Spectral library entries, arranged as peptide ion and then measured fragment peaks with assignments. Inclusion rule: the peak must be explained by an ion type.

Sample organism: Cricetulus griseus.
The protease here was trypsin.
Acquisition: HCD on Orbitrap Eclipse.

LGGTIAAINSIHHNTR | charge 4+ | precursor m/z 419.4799
175.119 514 y1
228.135 425 b3
311.170 313 b4-H2O
329.184 161 b4
332.668 401 y5++
390.209 268 y3
423.722 214 y7-H2O++
432.719 155 y7++
480.744 177 y8-H2O++
489.747 999 y8++
527.270 373 y4
546.285 598 y9++
581.806 556 y10++
608.319 219 y11-H2O++
617.327 347 y11++
664.326 499 y5
Probability: 99%

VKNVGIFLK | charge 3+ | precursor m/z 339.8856
120.080 853 imm. F
129.102 769 y1-H2O
130.086 394 y1-NH3
147.112 999 y1
204.135 95 y3++
228.172 82 b2
242.187 110 y2-H2O
260.197 450 y2
314.220 128 a3
318.180 80 GIF internal
325.188 55 b3-NH3
342.213 81 b3
399.235 155 KNVG internal
407.264 462 y3
459.793 144 y8++
481.278 73 b5-NH3
498.303 143 b5
520.350 110 y4
577.373 183 y5
790.479 77 y7
Probability: 99%

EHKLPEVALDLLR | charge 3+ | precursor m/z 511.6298
175.119 407 y1
267.109 139 b2
288.202 226 y2
358.688 143 b6-H2O++
401.286 563 y3
490.278 203 b4-H2O
516.313 887 y4
629.400 865 y5
700.435 999 y6
716.364 244 b6-H2O
799.499 240 y7
Probability: 99%

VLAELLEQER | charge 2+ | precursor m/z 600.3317
157.133 86 LA-CO internal
175.119 105 y1
185.129 76 LA internal
185.165 689 a2
201.087 124 AE internal
213.159 476 b2
284.196 85 b3
314.170 105 LAE internal
413.235 57 b4
432.220 70 y3
561.254 235 y4
674.344 457 y5
787.430 373 y6
916.475 363 y7
987.508 999 y8
1100.600 119 y9
Probability: 99%

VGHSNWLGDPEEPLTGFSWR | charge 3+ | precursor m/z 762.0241
175.119 138 y1
356.144 322 PEE internal
448.228 93 y3
482.256 310 y8++
483.727 116 b9++
650.822 111 y11-H2O++
652.317 309 y5
659.820 108 y11++
660.319 110 y11++ iso1
681.307 172 b6
753.366 586 y6
794.391 183 b7
866.440 300 y7
963.501 999 y8
966.438 636 b9
1092.547 200 y9
1192.530 110 b11
1318.640 121 y11
1321.575 213 b12
Probability: 90%